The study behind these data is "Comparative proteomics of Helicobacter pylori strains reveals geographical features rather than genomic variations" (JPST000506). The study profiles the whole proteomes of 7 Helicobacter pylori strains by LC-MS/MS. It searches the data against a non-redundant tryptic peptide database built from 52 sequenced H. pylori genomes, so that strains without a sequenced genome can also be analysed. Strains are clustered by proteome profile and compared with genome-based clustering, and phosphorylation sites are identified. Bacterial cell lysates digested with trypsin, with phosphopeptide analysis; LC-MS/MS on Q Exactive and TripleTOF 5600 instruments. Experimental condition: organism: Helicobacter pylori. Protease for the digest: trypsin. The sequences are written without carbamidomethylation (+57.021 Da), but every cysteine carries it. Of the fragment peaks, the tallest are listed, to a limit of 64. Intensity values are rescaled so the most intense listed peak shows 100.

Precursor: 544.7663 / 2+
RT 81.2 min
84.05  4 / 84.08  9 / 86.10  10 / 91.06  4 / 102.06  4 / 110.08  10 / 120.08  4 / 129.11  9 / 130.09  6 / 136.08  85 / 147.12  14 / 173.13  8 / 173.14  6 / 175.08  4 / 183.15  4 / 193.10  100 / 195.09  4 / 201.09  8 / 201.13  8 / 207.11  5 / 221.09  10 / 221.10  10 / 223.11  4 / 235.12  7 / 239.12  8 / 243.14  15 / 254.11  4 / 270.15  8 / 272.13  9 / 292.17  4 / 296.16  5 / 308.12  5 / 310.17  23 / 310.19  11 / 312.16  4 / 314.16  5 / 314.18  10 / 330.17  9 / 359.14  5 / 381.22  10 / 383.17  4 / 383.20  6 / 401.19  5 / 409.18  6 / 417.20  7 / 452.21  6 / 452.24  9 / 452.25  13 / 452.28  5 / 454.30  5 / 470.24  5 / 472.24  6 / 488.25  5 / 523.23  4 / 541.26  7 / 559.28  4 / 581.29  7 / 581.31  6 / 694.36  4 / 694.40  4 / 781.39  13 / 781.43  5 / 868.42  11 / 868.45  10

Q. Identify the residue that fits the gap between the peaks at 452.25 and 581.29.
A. The residue matching the gap of 129.04 is glutamate (E), residue mass 129.04.

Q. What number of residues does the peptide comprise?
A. It contains 10 residues.

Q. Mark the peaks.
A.
310.17 → y2+ +YK
381.22 → y3+ +A
452.25 → y4+ +A
581.29 → y5+ +E
868.45 → y8+ +SSL
308.12 → b3+ +GYS
193.10 → a2+
312.16 → int. SLE-H2O
330.17 → int. SLE

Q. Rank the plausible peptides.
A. GYSSLEAAYK - 99%

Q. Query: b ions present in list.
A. b3.

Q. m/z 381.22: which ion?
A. The peak at m/z 381.22 is y3+: the last 3 residues (AYK), charge 1+.